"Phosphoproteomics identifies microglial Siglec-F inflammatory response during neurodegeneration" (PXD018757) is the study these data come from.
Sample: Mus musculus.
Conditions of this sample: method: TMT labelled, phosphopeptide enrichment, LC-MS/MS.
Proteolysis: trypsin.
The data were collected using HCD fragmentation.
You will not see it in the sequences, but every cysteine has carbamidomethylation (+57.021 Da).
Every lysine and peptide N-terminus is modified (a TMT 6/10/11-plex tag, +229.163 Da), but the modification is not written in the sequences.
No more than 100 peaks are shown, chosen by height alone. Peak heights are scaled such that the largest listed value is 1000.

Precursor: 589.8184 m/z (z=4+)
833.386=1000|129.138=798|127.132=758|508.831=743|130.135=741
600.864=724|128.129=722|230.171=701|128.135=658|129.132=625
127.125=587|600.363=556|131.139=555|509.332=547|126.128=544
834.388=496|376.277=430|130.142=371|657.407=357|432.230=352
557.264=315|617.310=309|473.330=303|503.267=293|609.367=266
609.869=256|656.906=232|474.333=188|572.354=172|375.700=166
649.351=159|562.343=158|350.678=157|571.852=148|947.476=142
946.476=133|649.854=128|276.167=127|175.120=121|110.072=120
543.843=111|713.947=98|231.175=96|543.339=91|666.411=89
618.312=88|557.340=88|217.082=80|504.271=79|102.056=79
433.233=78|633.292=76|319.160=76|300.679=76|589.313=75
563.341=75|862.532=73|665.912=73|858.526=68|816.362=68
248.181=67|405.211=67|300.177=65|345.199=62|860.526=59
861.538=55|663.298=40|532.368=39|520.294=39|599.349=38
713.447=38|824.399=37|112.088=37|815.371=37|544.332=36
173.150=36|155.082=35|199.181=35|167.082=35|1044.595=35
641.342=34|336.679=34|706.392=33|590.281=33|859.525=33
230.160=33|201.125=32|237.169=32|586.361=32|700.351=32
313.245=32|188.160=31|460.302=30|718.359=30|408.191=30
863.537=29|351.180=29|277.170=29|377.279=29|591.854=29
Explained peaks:
- imm. E, 102.06
- reporter, 126.13
- reporter, 127.13
- reporter, 127.13
- reporter, 128.13
- reporter, 128.14
- reporter, 129.13
- reporter, 129.14
- reporter, 130.14
- reporter, 130.14
- reporter, 131.14
- TD internal, 217.08
- intact tag, 230.17
- intact tag iso1, 231.18
- y1, 376.28
- y1 iso1, 377.28
- b2, 432.23
- b2 iso1, 433.23
- y4++, 460.30
- b3, 503.27
- b3 iso1, 504.27
- y5++, 508.83
- y5++ iso1, 509.33
- y6-H3PO4++, 543.34
- y6-H3PO4++ iso1, 543.84
- y3-H2O, 544.33
- y3, 562.34
- y3 iso1, 563.34
- y7-H3PO4++, 571.85
- y7-H3PO4++ iso1, 572.35
- a4, 589.31
- y8-H3PO4++, 600.36
- y8-H3PO4++ iso1, 600.86
- b4, 617.31
- b4 iso1, 618.31
- y8++, 649.35
- y8++ iso1, 649.85
- y9-H3PO4++, 656.91
- y9-H3PO4++ iso1, 657.41
- b5-H2O, 700.35
- y10-H3PO4++, 713.45
- b5, 718.36
- b6-H2O, 815.37
- b6-NH3, 816.36
- b6, 833.39
- b6 iso1, 834.39
- b7, 946.48
- b7 iso1, 947.48
Candidate: SDANTDLIGGS[+79.9663]PKGEK
Reliability: 99%
Calculated mass: 2355.2292 Da; Precursor error: +6.5 ppm; Matched intensity: 79%; Bond coverage: 11 of 15; From protein: Monocarboxylate transporter 1 (Slc16a1, P53986); Protein's organism: Mus musculus; Measured neutral mass: 2355.244 Da; Order not fixed by the main ion series: S1-D2, G9-S11, G14-E15